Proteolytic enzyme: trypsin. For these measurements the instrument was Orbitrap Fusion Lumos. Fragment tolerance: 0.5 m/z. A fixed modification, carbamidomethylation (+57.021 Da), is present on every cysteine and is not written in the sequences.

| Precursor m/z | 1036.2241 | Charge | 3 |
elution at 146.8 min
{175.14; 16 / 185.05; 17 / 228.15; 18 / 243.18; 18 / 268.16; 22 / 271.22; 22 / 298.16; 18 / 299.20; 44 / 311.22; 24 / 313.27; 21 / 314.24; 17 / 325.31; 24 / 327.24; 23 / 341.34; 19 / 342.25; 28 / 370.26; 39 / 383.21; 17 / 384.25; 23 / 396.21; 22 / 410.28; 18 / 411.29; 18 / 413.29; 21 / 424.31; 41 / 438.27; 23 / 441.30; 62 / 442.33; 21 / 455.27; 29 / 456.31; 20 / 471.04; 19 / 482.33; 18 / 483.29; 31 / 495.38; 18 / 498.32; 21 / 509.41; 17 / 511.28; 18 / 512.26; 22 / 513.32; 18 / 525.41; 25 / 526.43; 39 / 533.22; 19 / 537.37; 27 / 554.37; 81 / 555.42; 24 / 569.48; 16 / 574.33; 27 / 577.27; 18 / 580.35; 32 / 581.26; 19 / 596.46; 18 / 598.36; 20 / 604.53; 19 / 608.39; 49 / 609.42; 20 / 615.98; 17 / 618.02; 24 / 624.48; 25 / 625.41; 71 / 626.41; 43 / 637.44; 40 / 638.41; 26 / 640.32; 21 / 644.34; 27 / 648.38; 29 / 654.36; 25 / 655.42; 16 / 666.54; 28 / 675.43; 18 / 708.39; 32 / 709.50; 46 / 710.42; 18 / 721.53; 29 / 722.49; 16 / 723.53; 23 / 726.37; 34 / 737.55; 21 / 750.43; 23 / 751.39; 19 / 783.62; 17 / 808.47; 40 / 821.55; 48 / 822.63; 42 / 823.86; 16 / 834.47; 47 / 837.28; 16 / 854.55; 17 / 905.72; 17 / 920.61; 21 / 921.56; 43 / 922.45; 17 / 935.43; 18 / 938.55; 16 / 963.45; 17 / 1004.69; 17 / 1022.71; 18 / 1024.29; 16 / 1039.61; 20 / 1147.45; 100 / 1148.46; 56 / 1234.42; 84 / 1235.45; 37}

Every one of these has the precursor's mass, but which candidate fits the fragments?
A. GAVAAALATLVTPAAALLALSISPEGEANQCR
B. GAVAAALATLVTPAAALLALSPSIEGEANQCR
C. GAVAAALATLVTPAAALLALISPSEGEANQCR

GAVAAALATLVTPAAALLALISPSEGEANQCR, choice C. Matched b and y ions stand at 18 for A, 16 for B and 21 for C.

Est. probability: 99%
Labelled peaks:
mz,ion
175.14,y1
228.15,b3
271.22,a4
299.20,b4
342.25,a5
370.26,b5
413.29,a6
441.30,b6
442.33,b6 M+1
554.37,b7
555.42,b7 M+1
577.27,y4
625.41,b8
648.38,y5
666.54,b16-H2O 2+
675.43,b16 2+
726.37,b9
821.55,b10-H2O
834.47,y7
920.61,b11-H2O
938.55,b11
963.45,y8
1039.61,b12
1147.45,y10
1148.46,y10 M+1
1234.42,y11
1235.45,y11 M+1